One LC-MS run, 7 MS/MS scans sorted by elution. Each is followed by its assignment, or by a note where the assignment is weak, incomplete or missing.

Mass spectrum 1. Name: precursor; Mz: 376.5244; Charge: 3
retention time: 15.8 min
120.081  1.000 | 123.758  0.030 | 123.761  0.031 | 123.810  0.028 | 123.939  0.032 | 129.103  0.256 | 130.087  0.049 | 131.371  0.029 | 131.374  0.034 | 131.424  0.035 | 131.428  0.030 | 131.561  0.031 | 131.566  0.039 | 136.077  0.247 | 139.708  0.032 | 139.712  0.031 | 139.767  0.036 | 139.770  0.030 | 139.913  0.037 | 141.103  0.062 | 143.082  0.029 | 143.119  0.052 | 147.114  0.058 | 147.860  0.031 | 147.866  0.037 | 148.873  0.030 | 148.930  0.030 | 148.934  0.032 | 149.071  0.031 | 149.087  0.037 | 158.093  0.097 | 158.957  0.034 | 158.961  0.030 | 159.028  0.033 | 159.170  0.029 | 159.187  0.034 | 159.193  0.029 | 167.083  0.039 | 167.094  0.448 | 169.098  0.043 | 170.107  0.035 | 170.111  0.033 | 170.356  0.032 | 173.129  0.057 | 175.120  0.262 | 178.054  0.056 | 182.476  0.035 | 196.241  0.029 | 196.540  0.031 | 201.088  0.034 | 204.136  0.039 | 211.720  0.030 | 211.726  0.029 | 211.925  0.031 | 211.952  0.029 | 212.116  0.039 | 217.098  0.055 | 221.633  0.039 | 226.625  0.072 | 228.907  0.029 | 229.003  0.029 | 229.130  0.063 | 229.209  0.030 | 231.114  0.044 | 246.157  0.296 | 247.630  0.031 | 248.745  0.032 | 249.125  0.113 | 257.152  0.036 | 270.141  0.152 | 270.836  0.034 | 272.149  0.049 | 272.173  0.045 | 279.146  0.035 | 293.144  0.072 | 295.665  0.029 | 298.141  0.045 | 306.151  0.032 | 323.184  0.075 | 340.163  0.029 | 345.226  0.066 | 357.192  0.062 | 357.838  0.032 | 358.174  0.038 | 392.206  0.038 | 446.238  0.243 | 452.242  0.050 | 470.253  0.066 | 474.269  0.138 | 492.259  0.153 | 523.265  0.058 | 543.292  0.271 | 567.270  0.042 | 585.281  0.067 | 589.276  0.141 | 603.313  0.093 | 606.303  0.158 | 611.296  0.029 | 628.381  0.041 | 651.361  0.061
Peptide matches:
1. H[Carbamidomethyl]KFDPAEAR, probability 35%
2. [Carbamidomethyl]-HKFDPAEAR, probability 35%
3. HK[Carbamidomethyl]FDPAEAR, probability 5%
The doubt is over which residue is modified.
Ions assigned under the best match: imm(F) 120.081 | int PA-CO 141.103 | y1-NH3 158.093 | a1 167.094 | int PA 169.098 | y1 175.120 | int AE 201.088 | b3-H2O++ 226.625 | y2-NH3 229.130 | y2 246.157 | y5++ 272.149 | b4++ 293.144 | int PAE 298.141 | b2 323.184 | y3-H2O 357.192 | y3-NH3 358.174 | y4 446.238 | b3-H2O 452.242 | b3 470.253 | y5 543.292 | b4-H2O 567.270 | b4 585.281

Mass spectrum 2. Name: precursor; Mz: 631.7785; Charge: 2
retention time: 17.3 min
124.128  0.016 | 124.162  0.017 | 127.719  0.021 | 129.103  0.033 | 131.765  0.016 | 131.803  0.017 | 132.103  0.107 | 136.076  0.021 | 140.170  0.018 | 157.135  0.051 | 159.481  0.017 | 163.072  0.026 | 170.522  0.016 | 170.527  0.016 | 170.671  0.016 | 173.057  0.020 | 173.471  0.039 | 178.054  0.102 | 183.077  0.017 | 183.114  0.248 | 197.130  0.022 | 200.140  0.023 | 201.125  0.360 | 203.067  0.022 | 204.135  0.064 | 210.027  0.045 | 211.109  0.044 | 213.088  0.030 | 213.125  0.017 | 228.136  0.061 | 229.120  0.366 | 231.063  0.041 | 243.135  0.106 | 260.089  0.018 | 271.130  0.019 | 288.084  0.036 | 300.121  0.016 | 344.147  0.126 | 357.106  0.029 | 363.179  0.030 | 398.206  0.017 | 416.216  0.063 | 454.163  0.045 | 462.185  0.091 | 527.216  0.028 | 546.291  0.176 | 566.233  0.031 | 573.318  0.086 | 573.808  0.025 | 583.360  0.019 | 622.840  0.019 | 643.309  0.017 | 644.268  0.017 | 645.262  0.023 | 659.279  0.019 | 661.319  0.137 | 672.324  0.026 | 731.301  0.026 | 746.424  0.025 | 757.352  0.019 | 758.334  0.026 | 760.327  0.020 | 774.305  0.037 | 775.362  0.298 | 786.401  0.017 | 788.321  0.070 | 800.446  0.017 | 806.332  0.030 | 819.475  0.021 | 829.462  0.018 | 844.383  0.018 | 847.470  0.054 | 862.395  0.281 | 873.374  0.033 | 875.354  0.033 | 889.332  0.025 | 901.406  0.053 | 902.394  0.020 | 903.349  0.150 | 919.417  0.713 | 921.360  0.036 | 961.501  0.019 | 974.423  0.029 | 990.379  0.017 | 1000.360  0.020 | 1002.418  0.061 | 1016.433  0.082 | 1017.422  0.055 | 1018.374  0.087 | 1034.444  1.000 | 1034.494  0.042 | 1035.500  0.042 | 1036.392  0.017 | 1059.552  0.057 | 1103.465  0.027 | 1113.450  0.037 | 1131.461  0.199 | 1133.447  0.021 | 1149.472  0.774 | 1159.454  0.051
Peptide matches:
1. LDDGSNDREEL, probability 99%
Calculated mass: 1261.5422 Da | Explained intensity: 68%
Ions assigned: y1 132.103 | int DG 173.057 | a2 201.125 | int DD-CO 203.067 | b2-H2O 211.109 | b2 229.120 | int DD 231.063 | y2-H2O 243.135 | int DGS 260.089 | int DDG 288.084 | b3 344.147 | y4 546.291 | b10++ 566.233 | y5-H2O 643.309 | y5 661.319 | y6-H2O 757.352 | y6-NH3 758.334 | y6 775.362 | y7-H2O 844.383 | y7 862.395 | b8 873.374 | y8-H2O 901.406 | y8-NH3 902.394 | y8 919.417 | a9 974.423 | b9 1002.418 | y9-H2O 1016.433 | y9-NH3 1017.422 | y9 1034.444 | a10 1103.465 | b10-H2O 1113.450 | b10 1131.461 | y10 1149.472

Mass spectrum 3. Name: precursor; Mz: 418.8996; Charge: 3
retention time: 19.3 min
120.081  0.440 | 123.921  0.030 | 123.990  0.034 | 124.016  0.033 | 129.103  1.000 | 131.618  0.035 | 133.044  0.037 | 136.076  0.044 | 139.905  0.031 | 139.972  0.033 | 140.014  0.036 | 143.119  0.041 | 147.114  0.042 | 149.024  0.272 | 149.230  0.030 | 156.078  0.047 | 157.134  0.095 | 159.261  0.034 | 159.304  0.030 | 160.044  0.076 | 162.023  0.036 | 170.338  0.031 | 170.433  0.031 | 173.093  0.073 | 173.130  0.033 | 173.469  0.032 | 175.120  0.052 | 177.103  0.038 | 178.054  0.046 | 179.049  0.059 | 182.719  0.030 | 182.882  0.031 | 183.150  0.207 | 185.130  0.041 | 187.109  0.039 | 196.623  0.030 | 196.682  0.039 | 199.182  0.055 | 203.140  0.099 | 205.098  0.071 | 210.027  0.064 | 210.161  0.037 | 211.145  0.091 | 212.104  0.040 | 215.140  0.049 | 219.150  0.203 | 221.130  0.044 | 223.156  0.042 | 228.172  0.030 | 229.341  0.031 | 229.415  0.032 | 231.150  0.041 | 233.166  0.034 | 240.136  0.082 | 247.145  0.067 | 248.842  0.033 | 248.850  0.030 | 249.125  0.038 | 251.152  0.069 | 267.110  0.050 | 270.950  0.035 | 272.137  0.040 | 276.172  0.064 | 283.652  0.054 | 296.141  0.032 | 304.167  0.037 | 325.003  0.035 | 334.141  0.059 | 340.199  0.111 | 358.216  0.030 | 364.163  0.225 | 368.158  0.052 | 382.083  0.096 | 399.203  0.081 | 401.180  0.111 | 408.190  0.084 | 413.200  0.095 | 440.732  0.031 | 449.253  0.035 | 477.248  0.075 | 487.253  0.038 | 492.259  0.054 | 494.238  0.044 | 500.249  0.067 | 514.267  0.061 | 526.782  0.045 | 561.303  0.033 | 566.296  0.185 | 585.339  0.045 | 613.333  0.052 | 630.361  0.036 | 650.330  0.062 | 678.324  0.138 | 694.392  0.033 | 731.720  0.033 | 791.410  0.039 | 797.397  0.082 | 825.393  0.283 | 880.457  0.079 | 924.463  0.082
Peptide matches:
1. KVFGEKPEHLA, probability 99%
Calculated mass: 1253.6768 Da | Explained intensity: 19%
Ions assigned: imm(F) 120.081 | y2-H2O 185.130 | y2 203.140 | b2-H2O 210.161 | b2-NH3 211.145 | b2 228.172 | y5++ 283.652 | y3 340.199 | b3-NH3 358.216 | y8++ 440.732 | y9++ 514.267 | b9++ 526.782 | b5 561.303 | y5 566.296 | y6 694.392 | y8 880.457

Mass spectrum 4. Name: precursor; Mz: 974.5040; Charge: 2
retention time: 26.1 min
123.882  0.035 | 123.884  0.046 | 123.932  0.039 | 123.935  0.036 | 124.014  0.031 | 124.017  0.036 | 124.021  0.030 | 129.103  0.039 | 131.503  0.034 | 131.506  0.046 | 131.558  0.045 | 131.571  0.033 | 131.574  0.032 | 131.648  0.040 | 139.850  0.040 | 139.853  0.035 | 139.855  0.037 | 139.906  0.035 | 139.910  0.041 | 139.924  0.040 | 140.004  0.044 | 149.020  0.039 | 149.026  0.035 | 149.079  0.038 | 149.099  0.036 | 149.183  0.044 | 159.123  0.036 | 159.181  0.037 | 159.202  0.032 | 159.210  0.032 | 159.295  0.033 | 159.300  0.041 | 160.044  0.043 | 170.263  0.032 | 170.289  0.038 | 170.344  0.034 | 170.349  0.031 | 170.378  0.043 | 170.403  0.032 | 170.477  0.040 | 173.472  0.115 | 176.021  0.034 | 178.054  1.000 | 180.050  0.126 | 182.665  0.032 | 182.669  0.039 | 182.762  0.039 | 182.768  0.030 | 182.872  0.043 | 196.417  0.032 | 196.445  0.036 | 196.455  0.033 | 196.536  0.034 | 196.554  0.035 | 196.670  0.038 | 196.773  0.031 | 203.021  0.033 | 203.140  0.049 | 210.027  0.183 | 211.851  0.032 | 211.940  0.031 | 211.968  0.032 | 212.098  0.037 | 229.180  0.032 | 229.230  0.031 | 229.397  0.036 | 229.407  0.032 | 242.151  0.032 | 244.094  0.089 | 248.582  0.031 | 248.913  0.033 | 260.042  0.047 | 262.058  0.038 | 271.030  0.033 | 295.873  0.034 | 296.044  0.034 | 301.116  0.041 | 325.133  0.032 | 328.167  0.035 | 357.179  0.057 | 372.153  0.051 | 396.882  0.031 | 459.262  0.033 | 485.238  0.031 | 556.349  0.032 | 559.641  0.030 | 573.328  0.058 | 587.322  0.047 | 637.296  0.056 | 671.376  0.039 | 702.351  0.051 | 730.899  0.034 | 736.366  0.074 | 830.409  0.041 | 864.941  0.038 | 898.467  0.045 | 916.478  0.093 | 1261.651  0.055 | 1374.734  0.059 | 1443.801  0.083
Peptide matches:
1. VKTNIDSGTPTFIQDGAIA, probability 85%
Calculated mass: 1946.9949 Da | Explained intensity: 7%
Ions assigned: y2 203.140 | b5 556.349 | b6 671.376 | b9-H2O 898.467 | b9 916.478 | b12 1261.651 | b13 1374.734

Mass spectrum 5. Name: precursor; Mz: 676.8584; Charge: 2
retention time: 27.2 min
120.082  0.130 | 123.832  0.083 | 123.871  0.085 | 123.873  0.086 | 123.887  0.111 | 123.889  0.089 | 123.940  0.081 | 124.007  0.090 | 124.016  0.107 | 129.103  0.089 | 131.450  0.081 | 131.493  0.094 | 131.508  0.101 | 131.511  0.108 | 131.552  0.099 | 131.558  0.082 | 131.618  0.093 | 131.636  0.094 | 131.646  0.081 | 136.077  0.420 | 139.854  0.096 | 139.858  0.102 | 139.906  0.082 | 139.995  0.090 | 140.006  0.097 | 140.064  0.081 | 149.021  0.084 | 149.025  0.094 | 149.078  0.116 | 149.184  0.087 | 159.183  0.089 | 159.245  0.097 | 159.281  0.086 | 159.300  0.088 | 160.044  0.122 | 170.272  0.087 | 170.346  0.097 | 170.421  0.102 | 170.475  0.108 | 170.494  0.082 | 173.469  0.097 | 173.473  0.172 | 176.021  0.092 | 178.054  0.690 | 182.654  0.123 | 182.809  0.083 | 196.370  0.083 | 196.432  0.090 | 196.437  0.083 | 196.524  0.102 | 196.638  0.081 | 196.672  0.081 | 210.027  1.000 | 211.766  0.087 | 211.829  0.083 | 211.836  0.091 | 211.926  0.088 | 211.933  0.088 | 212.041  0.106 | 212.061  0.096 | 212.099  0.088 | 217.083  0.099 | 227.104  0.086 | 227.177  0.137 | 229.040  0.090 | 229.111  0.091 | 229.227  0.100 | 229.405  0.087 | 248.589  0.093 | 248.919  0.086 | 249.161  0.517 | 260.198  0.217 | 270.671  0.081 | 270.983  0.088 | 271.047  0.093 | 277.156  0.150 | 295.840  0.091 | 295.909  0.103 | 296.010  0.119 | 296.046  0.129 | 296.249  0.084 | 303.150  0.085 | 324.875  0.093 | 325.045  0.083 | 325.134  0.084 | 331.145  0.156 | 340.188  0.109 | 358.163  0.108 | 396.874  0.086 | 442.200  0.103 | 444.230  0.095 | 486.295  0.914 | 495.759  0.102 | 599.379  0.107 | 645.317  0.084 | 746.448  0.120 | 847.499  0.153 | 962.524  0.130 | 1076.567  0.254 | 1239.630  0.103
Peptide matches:
1. IYNDTFIPELK, probability 99%
Calculated mass: 1351.7024 Da | Explained intensity: 26%
Ions assigned: imm(F) 120.082 | y1-H2O 129.103 | imm(Y) 136.077 | a2 249.161 | y2 260.198 | b2 277.156 | int IPE 340.188 | y4 486.295 | y5 599.379 | y6 746.448 | y7 847.499 | y8 962.524 | y9 1076.567 | y10 1239.630

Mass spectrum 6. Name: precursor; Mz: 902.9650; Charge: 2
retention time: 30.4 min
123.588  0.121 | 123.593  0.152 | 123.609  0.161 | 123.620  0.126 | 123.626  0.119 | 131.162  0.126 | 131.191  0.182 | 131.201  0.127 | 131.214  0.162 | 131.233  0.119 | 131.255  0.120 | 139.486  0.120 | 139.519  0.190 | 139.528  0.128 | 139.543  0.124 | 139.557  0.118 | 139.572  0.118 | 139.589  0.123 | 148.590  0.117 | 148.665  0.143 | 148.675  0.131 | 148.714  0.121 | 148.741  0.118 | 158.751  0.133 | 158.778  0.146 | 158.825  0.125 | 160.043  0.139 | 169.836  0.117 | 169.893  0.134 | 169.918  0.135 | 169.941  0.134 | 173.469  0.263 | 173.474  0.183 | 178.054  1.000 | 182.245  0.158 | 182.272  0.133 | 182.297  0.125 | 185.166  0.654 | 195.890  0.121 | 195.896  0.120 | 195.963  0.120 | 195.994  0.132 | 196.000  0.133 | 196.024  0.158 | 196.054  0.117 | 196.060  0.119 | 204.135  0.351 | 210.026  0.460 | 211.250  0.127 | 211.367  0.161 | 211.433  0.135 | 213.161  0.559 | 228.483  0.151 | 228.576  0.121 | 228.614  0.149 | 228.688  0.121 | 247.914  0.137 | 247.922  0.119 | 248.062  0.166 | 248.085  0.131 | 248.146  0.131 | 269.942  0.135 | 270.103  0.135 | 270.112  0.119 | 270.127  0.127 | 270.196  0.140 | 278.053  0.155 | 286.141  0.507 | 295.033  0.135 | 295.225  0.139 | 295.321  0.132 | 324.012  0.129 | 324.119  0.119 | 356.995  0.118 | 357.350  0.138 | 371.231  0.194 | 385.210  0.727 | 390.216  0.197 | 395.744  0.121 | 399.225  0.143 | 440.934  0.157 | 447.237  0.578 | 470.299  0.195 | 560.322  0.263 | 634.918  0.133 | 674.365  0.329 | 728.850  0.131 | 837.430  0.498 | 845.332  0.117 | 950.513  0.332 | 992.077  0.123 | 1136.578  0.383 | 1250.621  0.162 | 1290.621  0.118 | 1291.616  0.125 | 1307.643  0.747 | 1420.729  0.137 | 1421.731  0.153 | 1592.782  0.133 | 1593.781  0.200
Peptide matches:
1. VLGDIGNGEIYNLGWGK, probability 99%
Calculated mass: 1803.9155 Da | Explained intensity: 38%
Ions assigned: a2 185.166 | y2 204.135 | b2 213.161 | int LGD 286.141 | b4 385.210 | y3 390.216 | int LGDI 399.225 | y4 447.237 | y5 560.322 | y6 674.365 | y7 837.430 | y8 950.513 | y10 1136.578 | y11 1250.621 | y12-NH3 1290.621 | y12-NH3 M+1 1291.616 | y12 1307.643 | y13 1420.729 | y13 M+1 1421.731 | y15 1592.782 | y15 M+1 1593.781

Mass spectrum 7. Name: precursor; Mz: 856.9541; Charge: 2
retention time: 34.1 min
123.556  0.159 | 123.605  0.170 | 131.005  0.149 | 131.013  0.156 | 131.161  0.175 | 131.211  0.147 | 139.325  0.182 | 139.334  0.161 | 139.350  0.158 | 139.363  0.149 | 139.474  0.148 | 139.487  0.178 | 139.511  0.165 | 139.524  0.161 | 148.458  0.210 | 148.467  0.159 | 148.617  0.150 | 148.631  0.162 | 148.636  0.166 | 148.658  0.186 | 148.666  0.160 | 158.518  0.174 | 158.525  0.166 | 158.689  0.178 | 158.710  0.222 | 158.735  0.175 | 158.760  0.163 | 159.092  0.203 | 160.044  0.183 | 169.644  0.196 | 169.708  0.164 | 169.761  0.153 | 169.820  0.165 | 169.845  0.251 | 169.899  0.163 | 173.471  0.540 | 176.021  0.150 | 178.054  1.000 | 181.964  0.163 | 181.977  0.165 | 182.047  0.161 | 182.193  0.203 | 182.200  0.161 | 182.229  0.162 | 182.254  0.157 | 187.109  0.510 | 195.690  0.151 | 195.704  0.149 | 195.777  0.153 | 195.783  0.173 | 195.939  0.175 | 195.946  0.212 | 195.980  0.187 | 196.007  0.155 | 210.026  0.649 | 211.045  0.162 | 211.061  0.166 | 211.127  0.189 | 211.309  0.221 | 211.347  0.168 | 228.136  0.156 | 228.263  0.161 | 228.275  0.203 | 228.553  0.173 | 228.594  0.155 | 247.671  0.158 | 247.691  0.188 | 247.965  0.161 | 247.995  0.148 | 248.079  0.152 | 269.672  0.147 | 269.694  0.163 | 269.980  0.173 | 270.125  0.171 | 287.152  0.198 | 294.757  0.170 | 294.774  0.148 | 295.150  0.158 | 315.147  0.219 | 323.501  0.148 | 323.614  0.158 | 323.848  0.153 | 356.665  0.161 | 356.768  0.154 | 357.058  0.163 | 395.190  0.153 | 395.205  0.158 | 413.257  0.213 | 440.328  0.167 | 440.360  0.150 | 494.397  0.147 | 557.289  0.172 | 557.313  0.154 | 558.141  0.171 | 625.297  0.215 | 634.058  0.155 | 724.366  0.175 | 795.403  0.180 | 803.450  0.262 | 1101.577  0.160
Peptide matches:
1. ILWLNYPNSPTGAVAP, probability 55%
Ions assigned: imm(W) 159.092 | y2 187.109 | b3 413.257 | y9-H2O 795.403 | b6 803.450 | b9 1101.577

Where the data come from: The sample is from Candidatus Kuenenia stuttgartensis. Conditions of this sample: run type: fraction series; strain: CSTR1; material: cell extract; extract: size exclusion fraction F17 (0.5 mL); fraction: F17. The proteins underwent trypsin digestion. How were the spectra acquired? On Orbitrap Fusion, using HCD.